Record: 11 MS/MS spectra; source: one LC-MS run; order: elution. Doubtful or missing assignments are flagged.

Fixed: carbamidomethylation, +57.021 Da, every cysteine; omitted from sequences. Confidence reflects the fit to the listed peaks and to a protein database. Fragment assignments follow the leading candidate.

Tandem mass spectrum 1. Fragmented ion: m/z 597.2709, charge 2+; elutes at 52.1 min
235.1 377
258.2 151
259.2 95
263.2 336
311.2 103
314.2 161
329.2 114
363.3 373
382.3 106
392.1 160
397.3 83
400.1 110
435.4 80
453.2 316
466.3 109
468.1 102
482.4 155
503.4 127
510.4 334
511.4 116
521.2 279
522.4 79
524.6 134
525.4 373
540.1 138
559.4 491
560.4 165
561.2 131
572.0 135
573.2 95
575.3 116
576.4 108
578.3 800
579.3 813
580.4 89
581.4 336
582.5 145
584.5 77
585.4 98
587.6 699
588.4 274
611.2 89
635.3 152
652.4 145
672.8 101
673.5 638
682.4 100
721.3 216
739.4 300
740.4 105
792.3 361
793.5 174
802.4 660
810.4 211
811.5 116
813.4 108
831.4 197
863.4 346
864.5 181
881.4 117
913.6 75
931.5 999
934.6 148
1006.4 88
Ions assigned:
363.3	y3
559.4	y5
673.5	y6
802.4	y7
931.5	y8
466.3	y8^2
263.2	b2
392.1	b3
521.2	b4
635.3	b5
831.4	b7
258.2	y2-18
913.6	y8-18
813.4	b7-18
235.1	a2
522.4	b4 iso1
560.4	y5 iso1
Likeliest peptide: DFEENPVSEK
Estimated confidence: 99%
Matched intensity: 36% | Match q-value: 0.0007 | Protein: Carnitine O-acetyltransferase YAT2 (YAT2, P40017) | Precursor neutral mass: 1192.527 Da | Residues the ladder does not order: D1-F2, P6-V7, S8-K10

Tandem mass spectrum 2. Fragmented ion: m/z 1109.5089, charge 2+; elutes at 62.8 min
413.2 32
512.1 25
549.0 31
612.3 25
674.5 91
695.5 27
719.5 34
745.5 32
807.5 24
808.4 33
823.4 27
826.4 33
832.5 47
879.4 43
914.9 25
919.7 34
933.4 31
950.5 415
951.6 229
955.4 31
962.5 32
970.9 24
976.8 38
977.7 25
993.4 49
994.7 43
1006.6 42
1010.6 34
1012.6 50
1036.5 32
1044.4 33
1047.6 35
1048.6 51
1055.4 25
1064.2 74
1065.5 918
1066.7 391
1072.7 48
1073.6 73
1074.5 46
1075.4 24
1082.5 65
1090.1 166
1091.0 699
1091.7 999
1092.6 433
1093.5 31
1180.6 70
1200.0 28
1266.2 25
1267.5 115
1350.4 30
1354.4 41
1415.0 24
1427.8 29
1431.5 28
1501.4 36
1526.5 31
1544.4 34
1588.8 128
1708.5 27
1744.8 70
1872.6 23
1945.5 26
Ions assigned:
674.5	y6
745.5	y7
832.5	y8
1006.6	y10
1180.6	y12
1267.5	y13
1588.8	y16
1744.8	b19
612.3	b7-18
933.4	b10-18
Likeliest peptide: DDTGAAVSSFSSSSSSASIQQAK
Estimated confidence: 90%
Matched intensity: 10% | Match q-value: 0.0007 | Protein: Serine/threonine-protein kinase AKL1 (AKL1, P38080) | Precursor neutral mass: 2217.003 Da | Residues the ladder does not order: D1-V7, S8-F10, S18-I19, Q20-K23

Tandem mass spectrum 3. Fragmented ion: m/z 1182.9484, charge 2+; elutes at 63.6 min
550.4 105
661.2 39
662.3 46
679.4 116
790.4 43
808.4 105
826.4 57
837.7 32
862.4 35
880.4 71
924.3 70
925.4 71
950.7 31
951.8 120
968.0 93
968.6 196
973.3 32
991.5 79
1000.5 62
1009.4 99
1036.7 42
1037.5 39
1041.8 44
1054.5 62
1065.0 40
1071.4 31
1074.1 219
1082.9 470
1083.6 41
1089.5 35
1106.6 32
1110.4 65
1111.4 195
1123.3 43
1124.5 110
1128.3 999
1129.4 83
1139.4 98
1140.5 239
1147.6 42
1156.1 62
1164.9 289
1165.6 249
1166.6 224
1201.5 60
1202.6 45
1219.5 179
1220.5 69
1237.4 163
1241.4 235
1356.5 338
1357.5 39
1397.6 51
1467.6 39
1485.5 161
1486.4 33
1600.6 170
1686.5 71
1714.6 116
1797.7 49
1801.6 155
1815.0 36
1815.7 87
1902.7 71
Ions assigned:
550.4	y4
679.4	y5
808.4	y6
1128.3	y8
1241.4	y9
1356.5	y10
1485.5	y11
1600.6	y12
1714.6	y13
1801.6	y14
1902.7	y15
951.8	y15^2
1082.9	y17^2
880.4	b8
1009.4	b9
1124.5	b10
1237.4	b11
1397.6	b12
1686.5	b14
1815.7	b15
661.2	y5-18
662.3	y5-17
790.4	y6-18
1110.4	y8-18
1111.4	y8-17
1467.6	y11-18
1000.5	y16-18^2
1074.1	y17-18^2
862.4	b8-18
991.5	b9-18
1106.6	b10-18
1219.5	b11-18
1797.7	b15-18
1129.4	y8 iso1
1357.5	y10 iso1
1486.4	y11 iso1
Likeliest peptide: TVFDTSNDEDICCEECQDK
Estimated confidence: 99%
Matched intensity: 68% | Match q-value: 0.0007 | Protein: Putative ATP-dependent RNA helicase ECM32 (ECM32, P32644) | Precursor neutral mass: 2363.882 Da | Residues the ladder does not order: T1-V2, F3-D4, C16-K19

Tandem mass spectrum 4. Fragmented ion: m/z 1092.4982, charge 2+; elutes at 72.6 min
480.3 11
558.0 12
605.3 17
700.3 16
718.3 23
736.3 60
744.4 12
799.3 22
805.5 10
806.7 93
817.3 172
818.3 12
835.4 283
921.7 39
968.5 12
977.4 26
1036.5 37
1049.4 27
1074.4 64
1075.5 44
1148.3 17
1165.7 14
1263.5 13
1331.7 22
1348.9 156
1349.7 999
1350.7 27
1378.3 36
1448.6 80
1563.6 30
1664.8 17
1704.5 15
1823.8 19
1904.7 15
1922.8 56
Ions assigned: none made
Likeliest peptide: not identified
Precursor neutral mass: 2182.982 Da

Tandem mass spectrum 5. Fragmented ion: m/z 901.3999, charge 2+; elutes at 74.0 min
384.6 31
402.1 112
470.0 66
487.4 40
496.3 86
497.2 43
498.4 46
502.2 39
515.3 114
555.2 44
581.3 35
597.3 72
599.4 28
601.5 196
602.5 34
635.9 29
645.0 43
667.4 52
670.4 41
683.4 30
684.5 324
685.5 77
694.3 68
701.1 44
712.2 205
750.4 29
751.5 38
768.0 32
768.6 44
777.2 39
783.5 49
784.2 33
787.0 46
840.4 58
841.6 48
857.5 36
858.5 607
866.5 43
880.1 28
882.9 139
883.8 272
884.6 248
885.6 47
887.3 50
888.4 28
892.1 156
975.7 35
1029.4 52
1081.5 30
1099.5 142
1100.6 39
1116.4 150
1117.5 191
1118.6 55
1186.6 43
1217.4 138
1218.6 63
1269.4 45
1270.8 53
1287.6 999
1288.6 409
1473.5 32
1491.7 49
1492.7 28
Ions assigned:
555.2	y5
670.4	y6
1287.6	y12
787.0	y15^2
402.1	b4
515.3	b5
498.4	b5-17
892.1	p-18^2
1288.6	y12 iso1
Likeliest peptide: NDGDIPTNSAFDFSSSK
Estimated confidence: 90%
Matched intensity: 30% | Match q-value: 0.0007 | Protein: Activator of stress genes 1 (ASG1, P40467) | Precursor neutral mass: 1800.785 Da | Residues the ladder does not order: N1-D2, G3-D4, P6-F11, F13-K17

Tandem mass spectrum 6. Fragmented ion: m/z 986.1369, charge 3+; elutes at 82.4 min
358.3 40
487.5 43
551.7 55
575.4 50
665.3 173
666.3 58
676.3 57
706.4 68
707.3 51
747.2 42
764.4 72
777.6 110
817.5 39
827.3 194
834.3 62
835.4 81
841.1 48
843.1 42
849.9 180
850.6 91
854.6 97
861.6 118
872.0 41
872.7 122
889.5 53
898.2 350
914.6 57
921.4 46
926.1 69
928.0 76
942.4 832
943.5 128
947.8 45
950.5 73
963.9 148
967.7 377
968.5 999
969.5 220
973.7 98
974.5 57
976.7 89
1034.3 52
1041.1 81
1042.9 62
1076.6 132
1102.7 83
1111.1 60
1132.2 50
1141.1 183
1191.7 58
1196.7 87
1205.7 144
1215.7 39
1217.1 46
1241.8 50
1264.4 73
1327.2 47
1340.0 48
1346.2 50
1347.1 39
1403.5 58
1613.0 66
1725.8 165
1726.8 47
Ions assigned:
575.4	y5
872.7	y8
973.7	y9
487.5	y9^2
1102.7	y10
1215.7	y11
777.6	y14^2
861.6	y16^2
926.1	y17^2
1041.1	y19^2
1076.6	y20^2
1205.7	y22^2
1327.2	y24^2
1403.5	b13
928.0	b17^2
1191.7	b22^2
854.6	y8-18
1196.7	y22-18^2
1034.3	b19-18^2
1346.2	b25-18^2
1141.1	y21^2 or b21^2
974.5	y9 iso1
Likeliest peptide: DTSGWEEADDEPAPIKIETPVTPTETK
Estimated confidence: 99%
Matched intensity: 25% | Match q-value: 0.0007 | Protein: Coronin-like protein (CRN1, Q06440) | Precursor neutral mass: 2955.389 Da | Residues the ladder does not order: D1-S3, G4-W5, P12-A13, P14-K16, P20-T22, P23-K27

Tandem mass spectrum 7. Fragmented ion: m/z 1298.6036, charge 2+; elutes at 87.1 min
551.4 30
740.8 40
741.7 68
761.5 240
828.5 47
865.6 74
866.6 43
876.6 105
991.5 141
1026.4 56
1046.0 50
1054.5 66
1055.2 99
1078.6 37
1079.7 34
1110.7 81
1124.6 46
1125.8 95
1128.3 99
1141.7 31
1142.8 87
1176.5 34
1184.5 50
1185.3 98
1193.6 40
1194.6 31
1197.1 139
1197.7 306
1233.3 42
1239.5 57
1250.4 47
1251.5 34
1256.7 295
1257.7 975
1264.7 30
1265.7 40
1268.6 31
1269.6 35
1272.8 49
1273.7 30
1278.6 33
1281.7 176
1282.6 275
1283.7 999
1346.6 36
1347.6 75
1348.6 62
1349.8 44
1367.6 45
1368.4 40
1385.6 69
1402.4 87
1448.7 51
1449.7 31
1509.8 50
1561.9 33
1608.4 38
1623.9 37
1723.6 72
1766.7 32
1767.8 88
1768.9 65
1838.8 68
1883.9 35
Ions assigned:
865.6	y9
1078.6	y11
1193.6	y12
1766.7	y18
761.5	y8-17
1176.5	y12-17
1385.6	b14-18
866.6	y9 iso1
1194.6	y12 iso1
Likeliest peptide: TQLFGPADGSNSLDDNVSSALGSTDK
Estimated confidence: 60%
Alternatives: anything else, probability 40%
Precursor neutral mass: 2595.193 Da

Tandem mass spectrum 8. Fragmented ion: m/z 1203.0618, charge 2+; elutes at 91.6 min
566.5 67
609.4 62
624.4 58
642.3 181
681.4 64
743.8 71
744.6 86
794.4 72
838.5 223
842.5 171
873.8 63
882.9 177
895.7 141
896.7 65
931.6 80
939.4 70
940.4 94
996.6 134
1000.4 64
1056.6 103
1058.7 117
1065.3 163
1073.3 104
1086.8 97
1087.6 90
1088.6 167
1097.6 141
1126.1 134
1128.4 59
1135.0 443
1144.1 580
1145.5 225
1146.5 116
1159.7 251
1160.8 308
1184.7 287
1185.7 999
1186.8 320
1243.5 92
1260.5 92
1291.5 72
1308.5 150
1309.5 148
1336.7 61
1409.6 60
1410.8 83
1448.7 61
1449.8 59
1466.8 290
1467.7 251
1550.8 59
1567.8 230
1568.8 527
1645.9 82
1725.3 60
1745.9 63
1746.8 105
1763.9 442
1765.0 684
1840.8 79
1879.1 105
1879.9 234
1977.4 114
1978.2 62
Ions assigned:
566.5	y5
681.4	y6
794.4	y7
895.7	y8
1058.7	y9
1145.5	y10
1308.5	y11
1409.6	y12
1466.8	y13
1567.8	y14
1763.9	y16
882.9	y16^2
1879.1	y17
940.4	y17^2
1065.3	y19^2
642.3	b5
838.5	b7
939.4	b8
996.6	b9
1097.6	b10
1260.5	b11
1448.7	y13-18
1745.9	y16-18
624.4	b5-18
896.7	y8 iso1
1146.5	y10 iso1
1309.5	y11 iso1
1449.8	y13-18 iso1
1467.7	y13 iso1
Likeliest peptide: FESYDPVTGTYSYTIDHPVLT
Estimated confidence: 99%
Matched intensity: 37% | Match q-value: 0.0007 | Protein: Nucleoporin NUP100/NSP100 (NUP100, Q02629) | Precursor neutral mass: 2404.109 Da | Residues the ladder does not order: F1-E2, S3-Y4, P6-V7, H17-T21

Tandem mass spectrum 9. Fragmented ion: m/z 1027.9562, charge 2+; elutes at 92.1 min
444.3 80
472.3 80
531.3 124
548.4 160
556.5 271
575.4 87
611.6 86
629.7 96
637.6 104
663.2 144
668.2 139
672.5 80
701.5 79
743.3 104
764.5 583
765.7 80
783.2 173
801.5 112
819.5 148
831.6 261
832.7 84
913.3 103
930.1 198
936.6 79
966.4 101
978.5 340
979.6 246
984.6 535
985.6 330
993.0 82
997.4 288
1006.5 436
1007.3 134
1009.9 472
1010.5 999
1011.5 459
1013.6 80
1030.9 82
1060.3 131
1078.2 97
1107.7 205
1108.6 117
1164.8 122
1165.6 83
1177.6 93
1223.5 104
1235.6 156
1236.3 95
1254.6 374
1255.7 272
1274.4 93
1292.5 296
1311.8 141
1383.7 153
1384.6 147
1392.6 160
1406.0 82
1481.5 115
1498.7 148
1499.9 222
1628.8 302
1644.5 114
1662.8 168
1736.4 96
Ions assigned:
548.4	y6
764.5	y8
978.5	y10
1107.7	y11
1254.6	y12
1383.7	y13
1498.7	y14
672.5	b6
801.5	b7
1392.6	b12
531.3	y6-17
1662.8	b15-17
765.7	y8 iso1
979.6	y10 iso1
1108.6	y11 iso1
1255.7	y12 iso1
1384.6	y13 iso1
Likeliest peptide: ENALEDEFEDVTDTAGTAK
Estimated confidence: 99%
Matched intensity: 29% | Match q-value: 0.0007 | Protein: Transcription initiation factor IIE subunit alpha (TFA1, P36100) | Precursor neutral mass: 2053.898 Da | Residues the ladder does not order: E1-E5, D10-V11, T14-K19

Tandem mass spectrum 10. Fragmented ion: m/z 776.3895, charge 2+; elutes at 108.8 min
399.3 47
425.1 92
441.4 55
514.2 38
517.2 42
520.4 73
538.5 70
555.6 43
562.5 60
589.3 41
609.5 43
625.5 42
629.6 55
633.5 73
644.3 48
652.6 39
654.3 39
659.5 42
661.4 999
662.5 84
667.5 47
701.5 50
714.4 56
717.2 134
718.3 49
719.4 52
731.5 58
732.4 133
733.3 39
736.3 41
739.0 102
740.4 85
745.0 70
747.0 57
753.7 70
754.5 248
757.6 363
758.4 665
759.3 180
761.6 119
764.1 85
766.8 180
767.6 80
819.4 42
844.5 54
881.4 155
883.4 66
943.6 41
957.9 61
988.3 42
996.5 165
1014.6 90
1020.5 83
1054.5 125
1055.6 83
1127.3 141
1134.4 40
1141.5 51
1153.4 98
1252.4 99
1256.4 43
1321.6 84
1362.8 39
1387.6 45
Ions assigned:
425.1	y3
1054.5	y9
1153.4	y10
1252.4	y11
399.3	b4
1014.6	b10
1127.3	b11
819.4	y7-18
996.5	b10-18
1387.6	b13-18
1055.6	y9 iso1
Likeliest peptide: DAIVVCGDIAIYDK
Estimated confidence: 90%
Matched intensity: 15% | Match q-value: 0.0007 | Protein: Hydroxymethylglutaryl-CoA synthase (ERG13, P54839) | Precursor neutral mass: 1550.764 Da | Residues the ladder does not order: D1-I3, C6-A10, Y12-K14

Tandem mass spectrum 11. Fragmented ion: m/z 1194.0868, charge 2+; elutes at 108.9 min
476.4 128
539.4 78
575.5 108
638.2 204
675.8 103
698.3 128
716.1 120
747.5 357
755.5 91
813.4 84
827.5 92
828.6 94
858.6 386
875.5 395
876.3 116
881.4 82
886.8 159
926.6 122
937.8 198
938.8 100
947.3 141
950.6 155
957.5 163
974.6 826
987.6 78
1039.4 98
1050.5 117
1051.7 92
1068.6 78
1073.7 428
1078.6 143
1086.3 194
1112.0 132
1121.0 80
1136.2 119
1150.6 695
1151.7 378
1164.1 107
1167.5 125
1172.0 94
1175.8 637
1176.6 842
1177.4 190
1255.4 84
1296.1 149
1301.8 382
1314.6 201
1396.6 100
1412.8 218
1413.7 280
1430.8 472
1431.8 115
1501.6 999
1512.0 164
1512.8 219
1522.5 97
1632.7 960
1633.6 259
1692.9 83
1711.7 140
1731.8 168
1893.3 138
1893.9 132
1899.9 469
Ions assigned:
476.4	y4
575.5	y5
747.5	y7
875.5	y8
974.6	y9
1073.7	y10
1301.8	y12
1430.8	y13
716.1	y13^2
1501.6	y14
1632.7	y15
1731.8	y16
1899.9	y18
950.6	y18^2
755.5	b8
957.5	b10
1086.3	b11
1314.6	b13
1413.7	b14
1512.8	b15
1711.7	b17
1412.8	y13-18
638.2	b7-18
1068.6	b11-18
1167.5	b12-18
1893.9	b19-18
876.3	y8 iso1
1431.8	y13 iso1
1633.6	y15 iso1
Likeliest peptide: VSADDPAVMAEVEVVQATVEAEK
Estimated confidence: 99%
Matched intensity: 57% | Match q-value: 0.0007 | Protein: Low-affinity glucose transporter HXT4 (HXT4, P32467) | Precursor neutral mass: 2386.159 Da | Residues the ladder does not order: V1-D5, P6-A7, V12-E13, E20-K23

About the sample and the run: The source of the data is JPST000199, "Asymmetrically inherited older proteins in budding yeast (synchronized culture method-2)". The sample was prepared from Saccharomyces cerevisiae. The digestion used trypsin. Run on LTQ Orbitrap. Fragments were measured at unit resolution, so match them within 0.5 m/z.